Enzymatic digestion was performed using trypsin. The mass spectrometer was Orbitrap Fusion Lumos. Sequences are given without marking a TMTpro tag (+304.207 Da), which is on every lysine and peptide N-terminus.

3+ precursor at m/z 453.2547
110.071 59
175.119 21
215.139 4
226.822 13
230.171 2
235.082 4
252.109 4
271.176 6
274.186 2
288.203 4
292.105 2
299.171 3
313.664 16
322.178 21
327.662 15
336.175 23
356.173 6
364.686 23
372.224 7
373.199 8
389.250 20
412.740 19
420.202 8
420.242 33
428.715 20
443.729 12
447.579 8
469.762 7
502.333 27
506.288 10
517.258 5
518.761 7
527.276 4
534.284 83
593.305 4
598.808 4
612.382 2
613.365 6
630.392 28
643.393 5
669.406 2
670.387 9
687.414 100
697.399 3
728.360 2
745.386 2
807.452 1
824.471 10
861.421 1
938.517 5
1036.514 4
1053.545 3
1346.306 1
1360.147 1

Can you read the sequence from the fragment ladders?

Precursor m/z = 453.2547, charge = 3+, neutral mass = 1356.742 Da.

Beginning at water plus a proton (19.018), read the y ions from the C-terminus:
y1 175.119: +156.101 = R
y2 288.203: +113.084 = L/I
y3 389.250: +101.047 = T
y4 502.333: +113.083 = L/I
y5 630.392: +128.059 = Q
y6 687.414: +57.022 = G
y7 824.471: +137.057 = H
y8 938.517: +114.046 = N
From the final y ion to the whole peptide (MH+): 419.23 = a mass that would fit D, after taking off the terminal +304.21

Reading from the N-terminal end, the b series starts at a proton (1.007):
b1 420.242: +419.235 = a mass that would fit D, after taking off the terminal +304.21
b2 534.284: +114.042 = N
b4 728.360: +194.076 = possibly G + H

These singly charged ions give only part of the sequence: <gap 419.235>NHGQLTLR. Mass does not tell L from I, so L stands for either.

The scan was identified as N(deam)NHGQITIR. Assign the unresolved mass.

(tmtpro)-N(deam) weighs 419.234, for the gap of 419.235.
Total: 1356.743 Da calculated, 1356.742 Da from the precursor.

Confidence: firm
Assignments: y1 = 175.119 | y2 = 288.203 | y3 = 389.250 | y4 = 502.333 | y5 = 630.392 | y6 = 687.414 | y7 = 824.471 | y7^2+ = 412.740 | y8 = 938.517 | y8^2+ = 469.762 | b1 = 420.242 | b2 = 534.284 | b3^2+ = 336.175 | b4 = 728.360 | b4^2+ = 364.686 | b5^2+ = 428.715 | y2-NH3 = 271.176 | y3-NH3 = 372.224 | y5-H2O = 612.382 | y5-NH3 = 613.365 | y6-H2O = 669.406 | y6-NH3 = 670.387 | y7-NH3 = 807.452 | b2-NH3 = 517.258 | b3-NH3^2+ = 327.662 | b4-NH3^2+ = 356.173 | b5-NH3^2+ = 420.202 | a2 = 506.288 | precursor-NH3^3+ = 447.579 | int IT = 215.139 | int NH = 252.109 | int GQI = 299.171 | H immonium = 110.071